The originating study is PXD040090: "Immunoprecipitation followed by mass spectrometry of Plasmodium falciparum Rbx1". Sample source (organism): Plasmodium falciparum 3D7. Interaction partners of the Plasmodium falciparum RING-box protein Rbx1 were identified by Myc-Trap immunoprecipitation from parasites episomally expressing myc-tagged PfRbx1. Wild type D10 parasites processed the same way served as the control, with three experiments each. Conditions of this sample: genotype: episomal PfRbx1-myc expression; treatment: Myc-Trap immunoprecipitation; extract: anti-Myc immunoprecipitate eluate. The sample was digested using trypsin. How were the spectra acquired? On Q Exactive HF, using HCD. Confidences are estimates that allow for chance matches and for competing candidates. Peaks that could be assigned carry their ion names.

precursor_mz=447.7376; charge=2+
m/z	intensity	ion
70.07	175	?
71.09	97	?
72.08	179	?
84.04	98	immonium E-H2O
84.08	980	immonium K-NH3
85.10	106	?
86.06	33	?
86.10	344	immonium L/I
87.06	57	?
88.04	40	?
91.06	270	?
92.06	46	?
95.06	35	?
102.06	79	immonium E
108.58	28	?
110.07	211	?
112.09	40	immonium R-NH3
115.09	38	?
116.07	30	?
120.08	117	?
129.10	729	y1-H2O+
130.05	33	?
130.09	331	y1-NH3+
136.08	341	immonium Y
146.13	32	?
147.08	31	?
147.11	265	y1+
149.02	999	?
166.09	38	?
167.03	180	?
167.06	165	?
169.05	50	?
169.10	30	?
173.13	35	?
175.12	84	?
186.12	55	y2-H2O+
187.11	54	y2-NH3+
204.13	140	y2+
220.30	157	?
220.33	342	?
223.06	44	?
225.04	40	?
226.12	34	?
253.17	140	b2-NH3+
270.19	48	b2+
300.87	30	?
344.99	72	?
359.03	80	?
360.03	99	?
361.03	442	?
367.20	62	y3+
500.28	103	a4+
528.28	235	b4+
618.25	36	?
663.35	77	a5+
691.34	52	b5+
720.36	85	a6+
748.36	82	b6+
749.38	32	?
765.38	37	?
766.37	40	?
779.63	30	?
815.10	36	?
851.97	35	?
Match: IREEYGK (tentative)